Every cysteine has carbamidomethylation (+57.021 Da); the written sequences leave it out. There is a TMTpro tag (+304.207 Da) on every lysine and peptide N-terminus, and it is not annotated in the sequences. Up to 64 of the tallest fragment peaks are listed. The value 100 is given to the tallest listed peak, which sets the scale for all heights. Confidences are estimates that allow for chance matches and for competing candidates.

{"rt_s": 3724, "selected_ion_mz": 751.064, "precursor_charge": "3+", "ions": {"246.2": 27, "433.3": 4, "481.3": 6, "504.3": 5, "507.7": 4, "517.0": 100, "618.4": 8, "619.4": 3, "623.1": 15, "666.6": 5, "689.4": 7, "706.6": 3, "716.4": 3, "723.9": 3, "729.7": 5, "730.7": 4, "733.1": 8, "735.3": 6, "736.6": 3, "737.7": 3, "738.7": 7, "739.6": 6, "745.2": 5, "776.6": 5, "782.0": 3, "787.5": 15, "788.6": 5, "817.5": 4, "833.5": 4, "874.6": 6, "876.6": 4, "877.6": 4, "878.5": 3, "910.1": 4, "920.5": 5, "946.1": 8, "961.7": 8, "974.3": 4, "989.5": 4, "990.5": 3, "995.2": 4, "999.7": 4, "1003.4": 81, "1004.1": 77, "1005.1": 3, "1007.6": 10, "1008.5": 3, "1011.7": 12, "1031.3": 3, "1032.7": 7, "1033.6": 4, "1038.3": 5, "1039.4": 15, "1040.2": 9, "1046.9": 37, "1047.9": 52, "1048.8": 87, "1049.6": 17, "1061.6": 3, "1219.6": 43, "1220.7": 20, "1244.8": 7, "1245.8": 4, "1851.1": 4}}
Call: GAANASGSSPDAPAKDAR (confident, 99%)
PTMs: only the fixed ones
Chemical formula: C81[13C]14H157N25[15N]4O33
Monoisotopic mass: 2250.1850 Da
Intensity explained: 50%
Bonds covered: 12 of 17
Protein match: Triple functional domain protein (TRIO, O75962)
Protein's organism: Homo sapiens
Measured neutral mass: 2250.170 Da
Stretches of unproven order: G1-A2, P10-D11, P13-D16
Interpreted peaks:
517.0,y_7^2
1003.4,b_16^2
1219.6,b_11
246.2,y_2
1220.7,b_11 13C
1039.4,b_17^2
623.1,y_9^2
1007.6,b_9
961.7,y_6
618.4,b_4
689.4,b_5
1032.7,y_7
738.7,y_12^2
1244.8,y_9
874.6,y_15^2
481.3,y_6^2
920.5,b_8
666.6,y_10^2
745.2,prec-18^3
910.1,y_16^2
989.5,b_9-18
433.3,b_2
817.5,y_14^2
1033.6,y_7 13C
1245.8,y_9 13C
833.5,b_7
1008.5,b_9 13C
782.0,y_13^2
619.4,b_4 13C
990.5,b_9-18 13C

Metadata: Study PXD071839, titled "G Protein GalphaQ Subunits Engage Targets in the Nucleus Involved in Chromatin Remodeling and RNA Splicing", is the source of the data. Organism of origin: Homo sapiens. Recorded for this sample: strain: HEK293A; material: cells; extract: streptavidin pulldown of biotinylated proteins; multiplexed conditions: Galphaq(Q209L)-TurboID, Galphaq(wild type)-TurboID, TurboID-CaaX control. Digestion was done with trypsin. For these measurements the instrument was Orbitrap Fusion and fragmentation was done by CID. The fragment scans are low resolution (about ±0.5 m/z).